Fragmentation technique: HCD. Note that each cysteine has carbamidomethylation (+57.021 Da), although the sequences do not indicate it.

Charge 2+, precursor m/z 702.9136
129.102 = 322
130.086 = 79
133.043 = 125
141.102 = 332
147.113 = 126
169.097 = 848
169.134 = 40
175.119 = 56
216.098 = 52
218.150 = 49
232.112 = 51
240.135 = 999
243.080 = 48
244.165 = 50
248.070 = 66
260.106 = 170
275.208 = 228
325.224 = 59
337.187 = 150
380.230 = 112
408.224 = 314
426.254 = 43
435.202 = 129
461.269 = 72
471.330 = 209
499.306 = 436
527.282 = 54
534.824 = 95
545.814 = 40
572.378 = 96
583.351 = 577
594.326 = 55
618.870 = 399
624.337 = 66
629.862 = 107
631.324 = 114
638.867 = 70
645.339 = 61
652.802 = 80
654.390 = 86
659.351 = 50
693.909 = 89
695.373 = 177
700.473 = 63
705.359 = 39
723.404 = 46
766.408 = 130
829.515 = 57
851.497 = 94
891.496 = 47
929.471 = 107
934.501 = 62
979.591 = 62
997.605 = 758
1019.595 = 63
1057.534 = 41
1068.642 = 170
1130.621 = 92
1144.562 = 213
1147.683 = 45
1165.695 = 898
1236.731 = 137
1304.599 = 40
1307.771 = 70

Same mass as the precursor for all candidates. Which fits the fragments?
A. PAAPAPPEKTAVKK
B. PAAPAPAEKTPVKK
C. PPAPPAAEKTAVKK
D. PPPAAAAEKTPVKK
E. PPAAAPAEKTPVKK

Option B.

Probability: 99%
Annotation: y1-H2O at 129.10 | y1-NH3 at 130.09 | a2 at 141.10 | y1 at 147.11 | b2 at 169.10 | b3 at 240.14 | y2 at 275.21 | internal-PVK at 325.22 | b4 at 337.19 | a5 at 380.23 | b5 at 408.22 | y4 at 471.33 | y9²⁺ at 499.31 | internal-PAEKT at 527.28 | y10²⁺ at 534.82 | y5 at 572.38 | y11²⁺ at 583.35 | internal-PAPAEK at 594.33 | y12²⁺ at 618.87 | internal-PAEKTP at 624.34 | b13²⁺ at 629.86 | y13²⁺ at 654.39 | p-H2O²⁺ at 693.91 | y6 at 700.47 | b8 at 705.36 | y7 at 829.52 | b10 at 934.50 | y9-H2O at 979.59 | y9 at 997.61 | y10 at 1068.64 | b12 at 1130.62 | y11-H2O at 1147.68 | y11 at 1165.70 | y12 at 1236.73 | y13 at 1307.77